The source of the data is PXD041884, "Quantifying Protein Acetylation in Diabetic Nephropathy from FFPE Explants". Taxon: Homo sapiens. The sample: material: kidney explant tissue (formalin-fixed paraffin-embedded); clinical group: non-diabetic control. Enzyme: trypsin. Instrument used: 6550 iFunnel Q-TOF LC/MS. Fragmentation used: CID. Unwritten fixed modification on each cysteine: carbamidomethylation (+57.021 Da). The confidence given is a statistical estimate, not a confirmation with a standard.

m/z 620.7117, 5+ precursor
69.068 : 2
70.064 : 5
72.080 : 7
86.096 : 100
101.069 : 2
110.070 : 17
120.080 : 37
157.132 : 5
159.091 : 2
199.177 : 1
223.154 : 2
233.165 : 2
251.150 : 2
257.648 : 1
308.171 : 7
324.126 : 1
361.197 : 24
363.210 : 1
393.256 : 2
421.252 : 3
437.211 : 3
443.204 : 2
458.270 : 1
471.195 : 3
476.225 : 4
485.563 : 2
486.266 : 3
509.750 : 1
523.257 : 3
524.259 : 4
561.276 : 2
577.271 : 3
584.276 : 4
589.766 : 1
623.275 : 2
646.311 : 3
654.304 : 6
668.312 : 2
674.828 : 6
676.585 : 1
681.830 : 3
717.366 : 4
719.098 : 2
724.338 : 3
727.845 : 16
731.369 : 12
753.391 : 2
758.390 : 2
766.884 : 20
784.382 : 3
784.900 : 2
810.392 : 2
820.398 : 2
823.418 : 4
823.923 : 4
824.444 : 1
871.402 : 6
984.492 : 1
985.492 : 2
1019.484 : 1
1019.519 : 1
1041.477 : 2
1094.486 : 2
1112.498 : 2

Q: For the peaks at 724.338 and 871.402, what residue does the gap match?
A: Peak-to-peak difference 147.064; matches phenylalanine (F), residue mass 147.068.

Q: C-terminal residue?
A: R, arginine.

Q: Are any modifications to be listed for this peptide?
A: No reportable modification.

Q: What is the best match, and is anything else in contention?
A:
- LGHIEQMTHPFGLAIFGEHLFFTDWR [very high, 99%]

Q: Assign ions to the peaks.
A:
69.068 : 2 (unassigned)
70.064 : 5 (immonium P)
72.080 : 7 (unassigned)
86.096 : 100 (immonium L/I)
101.069 : 2 (immonium Q)
110.070 : 17 (immonium H)
120.080 : 37 (immonium F)
157.132 : 5 (unassigned)
159.091 : 2 (immonium W)
199.177 : 1 (unassigned)
223.154 : 2 (int(HI-CO))
233.165 : 2 (unassigned)
251.150 : 2 (int(HI))
257.648 : 1 (unassigned)
308.171 : 7 (b3)
324.126 : 1 (int(GEH))
361.197 : 24 (y2)
363.210 : 1 (unassigned)
393.256 : 2 (a4)
421.252 : 3 (b4)
437.211 : 3 (int(GHIE))
443.204 : 2 (unassigned)
458.270 : 1 (unassigned)
471.195 : 3 (int(FGEH))
476.225 : 4 (y3)
485.563 : 2 (y11(3+))
486.266 : 3 (int(PFGLA))
509.750 : 1 (unassigned)
523.257 : 3 (y12(3+))
524.259 : 4 (b9(2+))
561.276 : 2 (y8(2+))
577.271 : 3 (y4)
584.276 : 4 (unassigned)
589.766 : 1 (unassigned)
623.275 : 2 (unassigned)
646.311 : 3 (b11(2+))
654.304 : 6 (y10(2+))
668.312 : 2 (unassigned)
674.828 : 6 (b12(2+))
676.585 : 1 (unassigned)
681.830 : 3 (unassigned)
717.366 : 4 (unassigned)
719.098 : 2 (unassigned)
724.338 : 3 (y5)
727.845 : 16 (y11(2+))
731.369 : 12 (b13(2+))
753.391 : 2 (unassigned)
758.390 : 2 (unassigned)
766.884 : 20 (b14(2+))
784.382 : 3 (y12(2+))
784.900 : 2 (unassigned)
810.392 : 2 (unassigned)
820.398 : 2 (unassigned)
823.418 : 4 (b15(2+))
823.923 : 4 (b15(2+) M+1)
824.444 : 1 (unassigned)
871.402 : 6 (y6)
984.492 : 1 (y7)
985.492 : 2 (unassigned)
1019.484 : 1 (unassigned)
1019.519 : 1 (unassigned)
1041.477 : 2 (unassigned)
1094.486 : 2 (unassigned)
1112.498 : 2 (unassigned)